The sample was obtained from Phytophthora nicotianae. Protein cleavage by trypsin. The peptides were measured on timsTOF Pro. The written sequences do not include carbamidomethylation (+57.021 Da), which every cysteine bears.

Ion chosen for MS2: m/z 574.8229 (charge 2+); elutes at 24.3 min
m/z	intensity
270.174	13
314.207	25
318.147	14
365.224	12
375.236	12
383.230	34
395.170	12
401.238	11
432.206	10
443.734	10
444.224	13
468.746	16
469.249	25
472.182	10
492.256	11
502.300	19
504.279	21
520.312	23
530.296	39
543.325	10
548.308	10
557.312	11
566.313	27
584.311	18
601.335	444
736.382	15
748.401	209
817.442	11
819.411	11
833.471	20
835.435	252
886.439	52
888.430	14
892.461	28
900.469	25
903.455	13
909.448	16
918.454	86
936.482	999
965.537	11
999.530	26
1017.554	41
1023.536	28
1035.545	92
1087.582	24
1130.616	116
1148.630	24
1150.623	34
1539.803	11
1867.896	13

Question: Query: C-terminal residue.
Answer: Arginine [R].

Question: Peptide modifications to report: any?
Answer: The answer is no.

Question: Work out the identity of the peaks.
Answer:
b3: 314.21
y3: 375.24
b4-18: 383.23
b4: 401.24
y8^2: 468.75
y4: 504.28
a5: 520.31
b5-18: 530.30
b5: 548.31
precursor-17^2: 566.31
y5-17: 584.31
y5: 601.34
y6: 748.40
y7: 835.44
y8: 936.48
y9-18: 1017.55
y9: 1035.55
precursor: 1148.63

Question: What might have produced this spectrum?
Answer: IVTSFPEVTR - 0.99

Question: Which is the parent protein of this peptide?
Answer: ATP phosphoribosyltransferase (AM588_10003042, A0A0W8CYG2), residues 310 to 319; number of other genes with the same peptide: 2.

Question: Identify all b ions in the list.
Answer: b3, b4 and b5.